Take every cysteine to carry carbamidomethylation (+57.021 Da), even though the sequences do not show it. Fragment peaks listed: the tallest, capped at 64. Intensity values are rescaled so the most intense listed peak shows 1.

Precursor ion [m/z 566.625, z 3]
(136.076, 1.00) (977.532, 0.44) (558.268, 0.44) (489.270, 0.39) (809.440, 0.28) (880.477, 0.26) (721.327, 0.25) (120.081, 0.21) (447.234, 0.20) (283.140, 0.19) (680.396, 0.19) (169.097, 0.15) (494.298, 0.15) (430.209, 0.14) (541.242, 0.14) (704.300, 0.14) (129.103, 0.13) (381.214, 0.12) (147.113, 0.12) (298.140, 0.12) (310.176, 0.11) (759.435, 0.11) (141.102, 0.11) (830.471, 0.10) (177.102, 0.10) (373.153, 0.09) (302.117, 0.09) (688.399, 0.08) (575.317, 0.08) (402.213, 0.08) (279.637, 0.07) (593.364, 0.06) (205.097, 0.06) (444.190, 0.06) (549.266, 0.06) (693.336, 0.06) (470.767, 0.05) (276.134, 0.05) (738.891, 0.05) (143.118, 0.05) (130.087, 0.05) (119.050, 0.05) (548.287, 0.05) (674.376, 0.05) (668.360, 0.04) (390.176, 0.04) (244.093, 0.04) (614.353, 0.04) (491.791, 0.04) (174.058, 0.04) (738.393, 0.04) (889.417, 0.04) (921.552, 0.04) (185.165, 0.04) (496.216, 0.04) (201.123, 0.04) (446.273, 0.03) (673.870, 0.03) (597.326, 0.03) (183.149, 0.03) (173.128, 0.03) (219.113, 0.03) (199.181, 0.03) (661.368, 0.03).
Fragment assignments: 147.113: y1 +K | 310.176: y2 +Y | 381.214: y3 +A | 494.298: y4 +L | 593.364: y5 +V | 680.396: y6 +S | 809.440: y7 +E | 880.477: y8 +A | 977.532: y9 +P | 489.270: y9^2 | 169.097: b2 +PA | 283.140: b3 +N | 430.209: b4 +F | 558.268: b5 +Q | 721.327: b6 +Y | 889.417: b8 +PA | 129.103: y1-18 | 130.087: y1-17 | 541.242: b5-17 | 704.300: b6-17 | 141.102: a2 | 402.213: a4 | 693.336: a6 | 276.134: int(FQ) | 298.140: int(PAE) | 390.176: int(NFQ) | 597.326: int(PAESVL) | 120.081: imm F | 136.076: imm Y
Leading candidate: PANFQYPAESVLAYK (prob. 99%)
Elemental formula: C80H116N18O23 | Calculated monoisotopic mass: 1696.8461 Da | Share of listed intensity explained: 73% | Bonds covered: 13 of 14 | Protein's organism: Homo sapiens

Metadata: This one is from Homo sapiens. Sample conditions: material: glioblastoma cell line cells. How were the ions fragmented? By HCD.